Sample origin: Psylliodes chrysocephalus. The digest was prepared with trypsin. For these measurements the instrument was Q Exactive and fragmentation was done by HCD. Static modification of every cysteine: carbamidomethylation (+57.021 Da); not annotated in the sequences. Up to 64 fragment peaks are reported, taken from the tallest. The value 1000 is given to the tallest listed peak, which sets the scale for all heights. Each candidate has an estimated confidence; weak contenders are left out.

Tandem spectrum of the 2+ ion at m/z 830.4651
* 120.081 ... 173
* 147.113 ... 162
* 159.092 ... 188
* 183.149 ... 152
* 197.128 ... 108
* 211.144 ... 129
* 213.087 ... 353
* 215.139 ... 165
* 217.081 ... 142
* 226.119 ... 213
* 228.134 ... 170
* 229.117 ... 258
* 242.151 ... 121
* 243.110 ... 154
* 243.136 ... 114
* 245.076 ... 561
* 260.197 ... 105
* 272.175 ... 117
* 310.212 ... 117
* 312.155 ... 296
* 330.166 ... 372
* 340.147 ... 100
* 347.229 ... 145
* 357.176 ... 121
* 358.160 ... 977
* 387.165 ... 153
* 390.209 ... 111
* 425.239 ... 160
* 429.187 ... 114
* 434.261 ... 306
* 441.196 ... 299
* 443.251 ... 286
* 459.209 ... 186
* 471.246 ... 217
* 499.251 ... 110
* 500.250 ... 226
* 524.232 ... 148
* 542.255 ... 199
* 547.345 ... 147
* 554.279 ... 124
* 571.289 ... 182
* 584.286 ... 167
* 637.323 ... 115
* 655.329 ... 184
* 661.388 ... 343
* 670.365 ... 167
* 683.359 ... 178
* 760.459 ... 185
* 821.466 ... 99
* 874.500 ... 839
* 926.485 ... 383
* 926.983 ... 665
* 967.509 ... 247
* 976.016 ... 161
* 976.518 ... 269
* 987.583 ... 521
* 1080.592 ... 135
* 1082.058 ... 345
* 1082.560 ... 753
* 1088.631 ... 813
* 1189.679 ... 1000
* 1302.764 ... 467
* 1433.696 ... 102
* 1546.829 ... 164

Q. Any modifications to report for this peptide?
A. Yes, it carries deamidation on N2.

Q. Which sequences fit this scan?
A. IN[Deamidated]ELTTINVNLSSIK (near certain)

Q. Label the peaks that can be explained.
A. 147.113 y1; 197.128 internal-LT-H2O; 215.139 internal-LT; 217.081 internal-N[Deamidated]E-CO; 228.134 internal-IN; 229.117 b2; 243.136 internal-EL; 245.076 internal-N[Deamidated]E; 260.197 y2; 330.166 a3; 340.147 b3-H2O; 347.229 y3; 358.160 b3; 434.261 y4; 443.251 a4; 459.209 internal-N[Deamidated]ELT; 471.246 b4; 547.345 y5; 554.279 b5-H2O; 655.329 b6-H2O; 661.388 y6; 760.459 y7; 874.500 y8; 987.583 y9; 1088.631 y10; 1189.679 y11; 1302.764 y12; 1546.829 y14

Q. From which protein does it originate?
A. Paramyosin (PSYICH_LOCUS13448, A0A9P0GES1), residues 642 to 656.

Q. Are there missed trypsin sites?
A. No missed cleavages.